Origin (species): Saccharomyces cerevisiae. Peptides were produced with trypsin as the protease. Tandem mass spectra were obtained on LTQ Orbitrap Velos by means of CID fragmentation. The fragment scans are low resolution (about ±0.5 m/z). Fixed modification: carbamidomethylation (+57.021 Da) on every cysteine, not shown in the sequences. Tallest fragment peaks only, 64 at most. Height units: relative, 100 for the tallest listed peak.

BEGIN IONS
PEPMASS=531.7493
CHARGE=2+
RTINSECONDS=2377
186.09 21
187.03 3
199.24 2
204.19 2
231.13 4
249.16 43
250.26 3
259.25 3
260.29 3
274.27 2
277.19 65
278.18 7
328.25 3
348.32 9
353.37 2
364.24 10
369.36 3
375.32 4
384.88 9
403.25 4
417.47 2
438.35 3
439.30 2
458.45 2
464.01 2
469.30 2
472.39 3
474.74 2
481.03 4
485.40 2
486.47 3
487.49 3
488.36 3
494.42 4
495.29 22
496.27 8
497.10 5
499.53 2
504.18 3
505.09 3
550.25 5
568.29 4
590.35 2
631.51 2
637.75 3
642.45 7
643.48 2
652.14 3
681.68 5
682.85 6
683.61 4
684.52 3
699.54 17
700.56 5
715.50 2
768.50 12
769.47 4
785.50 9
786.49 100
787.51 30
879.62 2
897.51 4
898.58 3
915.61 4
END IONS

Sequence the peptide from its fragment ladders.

Since the precursor at m/z 531.7493 has charge 2+, its neutral mass is 1061.484 Da.

y series (read from the C-terminus; start 19.018, water plus a proton):
y(n) 348.32: +329.30 = an unread stretch
y(n) 495.29: +146.97 = F
y(n) 642.45: +147.16 = F
y(n) 699.54: +57.09 = G
y(n) 786.49: +86.95 = S
y(n) 915.61: +129.12 = E
From the end of the y ladder to the whole peptide (MH+): 146.88 = F

Reading the b ions from the N-terminus, with a proton (1.007) as the start:
b2 277.19: +276.18 = a gap consistent with E + F, or E + M(+15.99), or L/I + Y
b3 364.24: +87.05 = S
b5 568.29: +204.05 = a gap consistent with F + G, or G + M(+15.99)
b6 715.50: +147.21 = F
Remainder from the last b ion to MH+ minus water: 328.98 = an unread stretch

That gives FESGFF<gap 329.30>; these steps do not settle the rest.

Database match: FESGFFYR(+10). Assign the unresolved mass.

The gap of 329.30 is YR(+10), calculated 329.173.
The peptide's calculated mass is 1061.485 Da.

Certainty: firm
Assigned peaks: y2+ = 348.32, y3+ = 495.29, y4+ = 642.45, y5+ = 699.54, y6+ = 786.49, y7+ = 915.61, b2+ = 277.19, b3+ = 364.24, b5+ = 568.29, b6+ = 715.50, y6-H2O+ = 768.50, y6-H2O++ = 384.88, y7-H2O+ = 897.51, b2-H2O+ = 259.25, b4-H2O+ = 403.25, b5-H2O+ = 550.25, a2+ = 249.16, y3+ isotope = 496.27, y4+ isotope = 643.48, y5+ isotope = 700.56, y6+ isotope = 787.51